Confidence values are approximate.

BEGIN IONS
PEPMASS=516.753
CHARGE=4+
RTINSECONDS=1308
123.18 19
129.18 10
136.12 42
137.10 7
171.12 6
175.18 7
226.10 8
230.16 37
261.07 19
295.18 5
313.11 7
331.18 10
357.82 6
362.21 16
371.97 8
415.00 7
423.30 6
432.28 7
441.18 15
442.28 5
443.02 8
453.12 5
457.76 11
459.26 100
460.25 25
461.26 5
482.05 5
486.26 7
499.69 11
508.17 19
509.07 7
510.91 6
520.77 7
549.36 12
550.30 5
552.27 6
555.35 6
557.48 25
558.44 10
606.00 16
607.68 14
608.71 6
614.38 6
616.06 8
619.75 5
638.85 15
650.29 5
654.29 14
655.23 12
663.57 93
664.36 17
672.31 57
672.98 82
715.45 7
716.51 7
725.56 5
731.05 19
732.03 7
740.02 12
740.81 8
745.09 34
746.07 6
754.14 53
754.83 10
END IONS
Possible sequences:
- ETPAHRHNDGLDYVPTNK | 90%
Modified residues: none | Formula: C88H134N28O30 | Monoisotopic mass: 2062.9821 Da | Bond coverage: 5 of 17 | Observed mass: 2062.983 Da | Residues whose order the peaks leave open: E1-D12, N17-K18
Peaks accounted for: y4 (459.26), b12-H2O²⁺ (663.57), b12²⁺ (672.31), b13²⁺ (754.14), imm(Y) (136.12), y4²⁺ (230.16), b13-H2O²⁺ (745.09), y4 iso1 (460.25), y2 (261.07), y3 (362.21), y4-H2O (441.18), b10-H2O²⁺ (549.36), y1-H2O (129.18)

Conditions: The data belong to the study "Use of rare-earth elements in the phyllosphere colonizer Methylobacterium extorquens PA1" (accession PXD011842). Taxonomy: Methylorubrum extorquens PA1. Recorded for this sample: strain: PA1; material: bacterial cells; setting: in planta (Arabidopsis thaliana phyllosphere). Protease for the digest: trypsin. Fragmentation by HCD; spectra measured on Orbitrap Fusion. Fragments were measured at unit resolution, so match them within 0.5 m/z.